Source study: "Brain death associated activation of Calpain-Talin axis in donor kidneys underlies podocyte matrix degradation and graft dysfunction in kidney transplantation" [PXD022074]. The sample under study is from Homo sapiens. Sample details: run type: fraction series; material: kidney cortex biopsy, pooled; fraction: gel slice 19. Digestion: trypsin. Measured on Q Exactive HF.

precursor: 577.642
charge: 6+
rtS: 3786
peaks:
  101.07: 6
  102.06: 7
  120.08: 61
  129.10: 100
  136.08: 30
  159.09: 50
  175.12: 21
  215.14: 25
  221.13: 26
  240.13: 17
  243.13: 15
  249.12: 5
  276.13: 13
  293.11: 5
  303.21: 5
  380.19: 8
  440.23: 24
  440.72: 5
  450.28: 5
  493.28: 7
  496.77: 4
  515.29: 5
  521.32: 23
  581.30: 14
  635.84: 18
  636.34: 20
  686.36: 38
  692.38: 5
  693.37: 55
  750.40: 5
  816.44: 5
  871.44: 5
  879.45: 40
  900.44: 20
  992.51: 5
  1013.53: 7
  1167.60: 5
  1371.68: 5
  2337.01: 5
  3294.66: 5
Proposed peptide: LEKPPKEGVYELATFQMKPGGPALWGDAFKR, probability 90%
Cleavages seen: 13 of 30
Observed mass: 3459.808 Da
Fragment assignments:
m/z 175.12: y1
m/z 303.21: y2
m/z 450.28: y3
m/z 521.32: y4
m/z 636.34: y5
m/z 693.37: y6
m/z 879.45: y7
m/z 440.23: y7(2+)
m/z 992.51: y8
m/z 496.77: y8(2+)
m/z 686.36: y13(2+)
m/z 750.40: y14(2+)
m/z 243.13: b2
m/z 635.84: b11(2+)
m/z 692.38: b12(2+)
m/z 871.44: y16-NH3(2+)
m/z 215.14: a2
m/z 221.13: internal-TF-CO
m/z 249.12: internal-TF
m/z 276.13: internal-FQ
m/z 293.11: internal-YE
m/z 380.19: internal-PGGPA
m/z 493.28: internal-PGGPAL
m/z 101.07: imm(Q)
m/z 102.06: imm(E)
m/z 120.08: imm(F)
m/z 136.08: imm(Y)
m/z 159.09: imm(W)